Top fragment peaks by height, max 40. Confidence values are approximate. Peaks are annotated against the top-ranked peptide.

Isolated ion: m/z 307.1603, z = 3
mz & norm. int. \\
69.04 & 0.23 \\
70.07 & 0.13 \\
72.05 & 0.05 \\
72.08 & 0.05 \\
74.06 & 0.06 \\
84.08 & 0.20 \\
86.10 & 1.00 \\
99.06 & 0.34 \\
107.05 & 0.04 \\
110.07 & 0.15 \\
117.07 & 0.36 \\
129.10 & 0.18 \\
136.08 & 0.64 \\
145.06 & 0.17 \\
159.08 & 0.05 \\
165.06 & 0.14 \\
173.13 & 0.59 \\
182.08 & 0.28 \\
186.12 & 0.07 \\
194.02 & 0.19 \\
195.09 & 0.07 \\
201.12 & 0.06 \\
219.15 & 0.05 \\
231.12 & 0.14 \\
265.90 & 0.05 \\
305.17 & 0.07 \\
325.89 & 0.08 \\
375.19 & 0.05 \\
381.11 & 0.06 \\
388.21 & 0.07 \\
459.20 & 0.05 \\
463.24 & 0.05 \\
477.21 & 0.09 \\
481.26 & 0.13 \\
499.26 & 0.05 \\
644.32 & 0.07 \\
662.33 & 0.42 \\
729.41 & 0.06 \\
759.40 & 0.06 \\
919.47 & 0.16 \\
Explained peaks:
immonium T: 74.06
immonium K-NH3: 84.08
immonium L/I: 86.10
immonium H: 110.07
a2: 117.07
immonium Y: 136.08
b2: 145.06
internal GT: 159.08
internal SL-CO: 173.13
y1: 182.08
internal GK: 186.12
internal HG: 195.09
internal SL: 201.12
y7(2+): 388.21
y4-H2O: 459.20
y4: 477.21
y6-H2O: 644.32
y6: 662.33
prec: 919.47
Possible sequences:
1. GSLGKHGTY	0.98
PTMs: none
Formula: C40H62N12O13
Mass error: +3.4 ppm
Bonds covered: 4 of 8
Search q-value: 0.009
From protein: Zinc finger protein 770 (ZNF770, Q6IQ21)
Residues: 387-395
Neutral mass: 918.459 Da

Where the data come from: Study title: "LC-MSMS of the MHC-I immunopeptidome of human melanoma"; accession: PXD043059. Organism of origin: Homo sapiens. Experimental condition: extract: MHC class I immunoprecipitated peptides. The analysis was done without digesting the sample with a protease. MS instrument: orbitrap.